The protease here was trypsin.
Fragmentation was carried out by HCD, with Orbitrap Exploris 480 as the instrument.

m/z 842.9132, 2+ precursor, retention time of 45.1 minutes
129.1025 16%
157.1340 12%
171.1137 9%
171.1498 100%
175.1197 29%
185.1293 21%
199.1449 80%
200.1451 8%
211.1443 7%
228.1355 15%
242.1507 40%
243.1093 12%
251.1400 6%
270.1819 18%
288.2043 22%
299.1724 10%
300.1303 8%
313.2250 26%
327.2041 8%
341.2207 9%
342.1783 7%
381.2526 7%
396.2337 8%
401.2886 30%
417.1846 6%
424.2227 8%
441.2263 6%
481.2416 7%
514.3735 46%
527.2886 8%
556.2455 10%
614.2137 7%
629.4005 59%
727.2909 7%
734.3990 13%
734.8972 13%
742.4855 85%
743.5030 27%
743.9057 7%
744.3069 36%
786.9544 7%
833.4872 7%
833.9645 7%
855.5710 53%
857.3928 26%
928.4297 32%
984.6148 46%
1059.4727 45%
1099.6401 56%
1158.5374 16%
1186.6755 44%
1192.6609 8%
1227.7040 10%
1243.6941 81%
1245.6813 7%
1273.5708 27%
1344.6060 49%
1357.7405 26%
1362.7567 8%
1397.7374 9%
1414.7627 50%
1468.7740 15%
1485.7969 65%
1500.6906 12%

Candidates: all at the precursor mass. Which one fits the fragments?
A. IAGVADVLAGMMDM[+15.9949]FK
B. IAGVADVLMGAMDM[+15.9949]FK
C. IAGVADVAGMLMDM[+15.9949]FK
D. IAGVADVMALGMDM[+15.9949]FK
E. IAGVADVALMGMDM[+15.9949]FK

D
Matching b and y ions: 10 for A, 10 for B, 10 for C, 13 for D and 11 for E.

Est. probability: 95%
Interpreted peaks: 129.10 y1-H2O | 157.13 a2 | 185.13 b2 | 228.14 int(AGV) | 242.15 b3 | 299.17 int(AGVA) | 313.23 a4 | 341.22 b4 | 417.18 int(ADVM) | 527.29 b6 | 556.25 y4 | 744.31 y6 | 857.39 y7 | 928.43 y8 | 1059.47 y9 | 1158.54 y10 | 1273.57 y11 | 1344.61 y12 | 1500.69 y14
Probable second peptide in the scan: VVAGNGSDEIIDLLIR/2 at m/z 842.47, with 175.12 y1 | 199.14 b2 | 270.18 b3 | 288.20 y2 | 327.20 b4 | 401.29 y3 | 514.37 y4 | 629.40 y5 | 742.49 y6 | 855.57 y7 | 984.61 y8 | 1099.64 y9 | 1186.68 y10 | 1243.69 y11 | 1357.74 y12 | 1414.76 y13 | 1485.80 y14